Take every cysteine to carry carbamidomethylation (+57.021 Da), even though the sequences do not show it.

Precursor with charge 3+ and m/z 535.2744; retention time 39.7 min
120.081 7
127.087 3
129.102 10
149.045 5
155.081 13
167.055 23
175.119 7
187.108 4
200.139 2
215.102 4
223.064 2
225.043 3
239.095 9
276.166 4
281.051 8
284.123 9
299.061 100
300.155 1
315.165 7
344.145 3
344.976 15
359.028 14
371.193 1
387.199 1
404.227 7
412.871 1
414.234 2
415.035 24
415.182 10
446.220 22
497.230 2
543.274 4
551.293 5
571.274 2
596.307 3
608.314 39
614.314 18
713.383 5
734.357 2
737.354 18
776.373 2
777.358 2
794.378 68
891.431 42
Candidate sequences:
#1 AKDVEAVPGEGFQTR, confident
Modified residues: none; Monoisotopic mass: 1602.8002 Da; Explained intensity: 58%; Cleavages seen: 13 of 14; Neutral mass: 1602.801 Da
Assigned peaks: y1 (175.119), y2 (276.166), y3 (404.227), y4 (551.293), y5 (608.314), y6 (737.354), y7 (794.378), y8 (891.431), y8++ (446.220), b2 (200.139), b3 (315.165), b4 (414.234), b5 (543.274), b6 (614.314), b7 (713.383), y3-NH3 (387.199), y7-H2O (776.373), y7-NH3 (777.358), b6-H2O (596.307), int(PG-CO) (127.087), int(PG) (155.081), int(DV-CO) (187.108), int(DV) (215.102), int(PGE) (284.123), int(VEA) (300.155), int(DVE) (344.145), int(DVEA) (415.182), Imm-F (120.081)

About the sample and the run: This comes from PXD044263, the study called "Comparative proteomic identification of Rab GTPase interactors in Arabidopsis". organism=Arabidopsis thaliana. The sample: strain: Col-0; material: roots; treatment: naphthyl acetic acid; dose: 5 µM; time: 3 days after treatment (17 days growth); medium: 0.3x Murashige and Skoog, 1% sucrose, liquid; extract: anti-GFP co-immunoprecipitation of crosslinked microsomes. Digested with trypsin. Source instrument: Q Exactive.